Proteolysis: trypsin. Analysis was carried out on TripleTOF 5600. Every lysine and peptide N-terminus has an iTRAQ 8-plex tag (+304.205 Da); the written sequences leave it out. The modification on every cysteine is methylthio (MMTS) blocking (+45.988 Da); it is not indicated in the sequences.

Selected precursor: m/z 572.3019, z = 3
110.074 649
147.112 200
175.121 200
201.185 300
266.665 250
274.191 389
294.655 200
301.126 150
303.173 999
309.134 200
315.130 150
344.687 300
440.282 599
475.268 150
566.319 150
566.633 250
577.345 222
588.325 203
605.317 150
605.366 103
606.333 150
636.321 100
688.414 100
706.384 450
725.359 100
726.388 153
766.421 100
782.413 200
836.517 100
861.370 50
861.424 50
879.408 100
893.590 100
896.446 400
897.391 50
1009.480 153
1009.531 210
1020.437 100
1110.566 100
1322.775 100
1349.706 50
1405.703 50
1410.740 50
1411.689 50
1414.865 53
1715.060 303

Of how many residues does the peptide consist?
12 residues.

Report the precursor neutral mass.
With 1.00728 as the proton mass, (m/z − 1.00728) × 3 = 1713.884 Da.

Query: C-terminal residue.
Arginine, i.e. R.

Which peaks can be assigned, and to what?
110.074 = imm(H); 175.121 = y1; 274.191 = y2; 294.655 = y5^2; 303.173 = b2^2; 309.134 = internal NGH; 315.130 = internal NAE; 344.687 = b3-18^2; 440.282 = a1; 566.633 = prec-17^3; 577.345 = a2; 588.325 = y5; 706.384 = b3; 725.359 = y6; 879.408 = y8-17; 896.446 = y8; 1009.531 = y9; 1110.566 = y10

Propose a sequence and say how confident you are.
{"YHTINGHNAEVR": "very high"}

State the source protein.
Heterogeneous nuclear ribonucleoproteins A2/B1 (HNRNPA2B1, P22626), residues 174 to 185.

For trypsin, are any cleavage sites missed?
The peptide contains none.